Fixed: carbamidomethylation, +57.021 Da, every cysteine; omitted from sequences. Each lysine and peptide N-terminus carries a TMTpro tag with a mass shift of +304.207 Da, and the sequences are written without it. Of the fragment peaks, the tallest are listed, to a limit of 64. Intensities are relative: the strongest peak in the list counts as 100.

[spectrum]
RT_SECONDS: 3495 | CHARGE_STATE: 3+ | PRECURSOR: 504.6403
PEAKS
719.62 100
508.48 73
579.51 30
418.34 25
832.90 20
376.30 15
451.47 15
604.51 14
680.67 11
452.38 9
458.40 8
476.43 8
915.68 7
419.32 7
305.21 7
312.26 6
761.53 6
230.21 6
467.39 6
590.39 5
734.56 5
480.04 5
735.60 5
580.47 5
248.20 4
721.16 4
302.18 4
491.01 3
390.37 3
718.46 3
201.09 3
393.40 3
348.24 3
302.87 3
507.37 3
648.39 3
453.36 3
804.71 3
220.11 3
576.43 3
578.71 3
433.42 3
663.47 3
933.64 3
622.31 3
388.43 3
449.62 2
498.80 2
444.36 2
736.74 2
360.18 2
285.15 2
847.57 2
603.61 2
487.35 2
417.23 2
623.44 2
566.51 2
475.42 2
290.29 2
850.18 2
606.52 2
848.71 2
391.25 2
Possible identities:
1. LWDLTAGK (very high)
Calculated mass: 1510.9005 Da; Precursor error: -0.9 ppm; Cleavages seen: 7 of 7; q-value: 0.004; Residues the ladder does not order: none
Peak annotations: a1 at 390.37; b1 at 418.34; b1 iso1 at 419.32; y1 at 451.47; b5-18^2+ at 458.40; y2 at 508.48; a2 at 576.43; y3 at 579.51; y3 iso1 at 580.47; b2 at 604.51; y4 at 680.67; b3 at 719.62; b4 at 832.90; b5 at 933.64

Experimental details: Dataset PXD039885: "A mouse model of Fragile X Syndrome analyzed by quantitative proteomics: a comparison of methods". The specimen is from Mus musculus. The sample: material: cerebellum; tmt mix: wild type and Fmr1 knockout. Peptides were generated by digestion with trypsin. MS instrument: Orbitrap Eclipse | fragmentation: HCD. Expect fragment mass errors of up to 0.5 m/z.